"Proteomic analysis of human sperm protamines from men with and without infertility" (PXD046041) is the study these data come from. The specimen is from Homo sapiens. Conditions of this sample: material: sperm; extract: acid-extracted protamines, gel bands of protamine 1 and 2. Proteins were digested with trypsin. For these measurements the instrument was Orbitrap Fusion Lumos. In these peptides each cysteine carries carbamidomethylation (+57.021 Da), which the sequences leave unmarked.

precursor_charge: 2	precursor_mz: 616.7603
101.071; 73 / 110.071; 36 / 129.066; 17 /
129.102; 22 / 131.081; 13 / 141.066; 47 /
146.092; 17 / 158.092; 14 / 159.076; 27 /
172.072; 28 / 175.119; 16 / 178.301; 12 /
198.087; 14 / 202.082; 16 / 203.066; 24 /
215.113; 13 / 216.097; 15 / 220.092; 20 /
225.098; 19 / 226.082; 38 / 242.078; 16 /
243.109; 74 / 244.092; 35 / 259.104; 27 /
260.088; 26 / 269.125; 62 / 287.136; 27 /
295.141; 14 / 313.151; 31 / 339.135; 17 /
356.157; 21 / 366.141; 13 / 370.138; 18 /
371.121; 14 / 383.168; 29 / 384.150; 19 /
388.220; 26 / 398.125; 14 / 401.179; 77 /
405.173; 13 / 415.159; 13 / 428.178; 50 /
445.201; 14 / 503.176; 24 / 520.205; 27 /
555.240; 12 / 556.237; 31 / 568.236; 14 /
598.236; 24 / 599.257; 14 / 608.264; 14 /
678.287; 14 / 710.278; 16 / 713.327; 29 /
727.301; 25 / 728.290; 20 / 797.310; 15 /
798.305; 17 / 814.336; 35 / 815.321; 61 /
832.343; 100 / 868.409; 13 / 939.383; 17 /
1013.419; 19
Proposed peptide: GTQNPSQDQGNS
Estimated probability: 0.99
Calculated mass: 1231.5065 Da; Error: -0.4 ppm; Matched intensity: 68%; Backbone bonds with an ion: 6 of 11; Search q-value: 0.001; Measured neutral mass: 1231.506 Da; Cleavage: one end was not made by the enzyme; Order not shown by the fragments: G1-T2, P5-Q7, Q9-G10, N11-S12
Fragment ions:
- 220.092: y2
- 405.173: y4
- 520.205: y5
- 832.343: y8
- 159.076: b2
- 287.136: b3
- 401.179: b4
- 713.327: b7
- 1013.419: b10
- 202.082: y2-H2O
- 203.066: y2-NH3
- 259.104: y3-H2O
- 260.088: y3-NH3
- 503.176: y5-NH3
- 814.336: y8-H2O
- 815.321: y8-NH3
- 141.066: b2-H2O
- 269.125: b3-H2O
- 383.168: b4-H2O
- 384.150: b4-NH3
- 568.236: b6-NH3
- 939.383: b9-NH3
- 131.081: a2
- 172.072: int. GN
- 198.087: int. SQ-H2O
- 215.113: int. QN-CO
- 216.097: int. SQ
- 243.109: int. QN
- 244.092: int. QD
- 295.141: int. PSQ-H2O
- 313.151: int. PSQ
- 415.159: int. DQGN
- 428.178: int. PSQD
- 556.237: int. PSQDQ
- 101.071: immonium Q